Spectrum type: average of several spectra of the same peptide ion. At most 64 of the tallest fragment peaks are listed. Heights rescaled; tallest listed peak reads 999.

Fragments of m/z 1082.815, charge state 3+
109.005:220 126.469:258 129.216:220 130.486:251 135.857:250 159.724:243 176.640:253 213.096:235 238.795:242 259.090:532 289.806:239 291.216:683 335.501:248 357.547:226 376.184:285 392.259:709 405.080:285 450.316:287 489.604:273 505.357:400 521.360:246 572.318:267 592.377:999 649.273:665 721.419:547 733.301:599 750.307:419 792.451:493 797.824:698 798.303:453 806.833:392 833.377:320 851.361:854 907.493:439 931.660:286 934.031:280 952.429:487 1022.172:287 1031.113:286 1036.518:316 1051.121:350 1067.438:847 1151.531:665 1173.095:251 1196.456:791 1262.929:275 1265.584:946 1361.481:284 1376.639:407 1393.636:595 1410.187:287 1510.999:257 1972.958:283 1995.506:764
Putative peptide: [+144.1021]-DNM[+15.9949]QTTTDEGTEELQQNDEDAESLTK[+144.1021]
Match confidence: 0.99
Modified residues: an iTRAQ 4-plex tag on the N-terminus, oxidation on M3 and an iTRAQ 4-plex tag on K26 | Matched intensity: 56% | Cleavages seen: 17 of 25 | Organism: Plasmodium falciparum
Ions assigned:
592.377 → y4
1265.584 → y10
851.361 → b6
1067.438 → b8
1196.456 → b9
392.259 → y2
291.216 → y1
649.273 → b4
1151.531 → y9
733.301 → b5-NH3
1393.636 → y11
721.419 → y5
259.090 → EE internal
792.451 → y6
952.429 → b7
907.493 → y7
750.307 → b5
1376.639 → y11-NH3
505.357 → y3
833.377 → b6-H2O
1036.518 → y8

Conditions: The sample analysed here came from Plasmodium falciparum. Method used for fragmentation: HCD.